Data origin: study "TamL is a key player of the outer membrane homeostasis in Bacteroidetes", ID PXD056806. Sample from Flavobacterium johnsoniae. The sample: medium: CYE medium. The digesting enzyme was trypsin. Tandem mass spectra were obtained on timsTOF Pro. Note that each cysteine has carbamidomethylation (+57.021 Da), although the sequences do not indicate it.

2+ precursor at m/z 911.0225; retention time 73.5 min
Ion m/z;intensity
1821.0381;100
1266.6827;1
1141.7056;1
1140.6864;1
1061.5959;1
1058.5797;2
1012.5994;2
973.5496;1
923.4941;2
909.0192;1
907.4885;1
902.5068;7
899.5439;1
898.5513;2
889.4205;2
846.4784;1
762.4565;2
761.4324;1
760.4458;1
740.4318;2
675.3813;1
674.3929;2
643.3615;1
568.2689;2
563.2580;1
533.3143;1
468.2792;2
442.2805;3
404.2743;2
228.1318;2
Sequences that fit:
1. NLNPELKNPFVIPGIR [99%]
PTMs: none; Elemental formula: C84H137N23O22; Theoretical neutral mass: 1820.0309 Da; Intensity explained: 83%; Protein's organism: Flavobacterium johnsoniae; Order not fixed by the main ion series: N1-L2, P4-E5, P9-V11, P13-R16
Identified fragments: b2 228.1318; y4 442.2805; b5 568.2689; y13^2+ 740.4318; y8 898.5513; p-17^2+ 902.5068; b8 923.4941; y9 1012.5994; y10 1140.6864; b11 1266.6827; p 1821.0381